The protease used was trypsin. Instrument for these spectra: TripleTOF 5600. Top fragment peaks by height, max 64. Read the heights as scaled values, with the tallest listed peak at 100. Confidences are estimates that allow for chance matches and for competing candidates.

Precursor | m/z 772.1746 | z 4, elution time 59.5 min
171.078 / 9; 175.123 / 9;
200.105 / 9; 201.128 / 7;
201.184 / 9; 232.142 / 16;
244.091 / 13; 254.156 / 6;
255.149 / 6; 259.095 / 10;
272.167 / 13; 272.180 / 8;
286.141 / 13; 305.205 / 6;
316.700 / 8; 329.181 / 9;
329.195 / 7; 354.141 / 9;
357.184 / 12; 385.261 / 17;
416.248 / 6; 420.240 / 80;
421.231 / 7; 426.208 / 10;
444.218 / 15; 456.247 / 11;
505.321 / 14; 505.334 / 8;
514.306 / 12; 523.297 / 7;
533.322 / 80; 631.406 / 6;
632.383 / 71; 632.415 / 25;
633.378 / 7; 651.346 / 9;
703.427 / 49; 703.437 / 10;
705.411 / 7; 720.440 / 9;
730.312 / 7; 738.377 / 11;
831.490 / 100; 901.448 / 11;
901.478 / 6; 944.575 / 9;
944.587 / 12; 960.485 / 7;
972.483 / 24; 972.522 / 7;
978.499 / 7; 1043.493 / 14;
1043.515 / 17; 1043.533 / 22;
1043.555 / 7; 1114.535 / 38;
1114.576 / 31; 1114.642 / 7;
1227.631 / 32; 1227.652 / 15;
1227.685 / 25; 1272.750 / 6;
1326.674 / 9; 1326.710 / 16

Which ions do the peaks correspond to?
- 244.091: int. AGD
- 255.149: y2-NH3
- 272.167: y2
- 286.141: int. GDI
- 329.181: int. SIAG
- 354.141: int. SHE
- 385.261: y3
- 420.240: b1
- 505.334: a2
- 514.306: y4
- 533.322: b2
- 632.383: b3
- 651.346: y5
- 703.427: b4
- 738.377: y6
- 831.490: b5
- 901.448: y7
- 944.575: b6
- 972.483: y8
- 1043.533: y9
- 1114.576: y10
- 1114.642: b8-H2O
- 1227.652: y11
- 1326.710: y12

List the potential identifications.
{"[iTRAQ8plex]-DIVAQITSASIAGDIVLAAAYSHELPR": "99%"}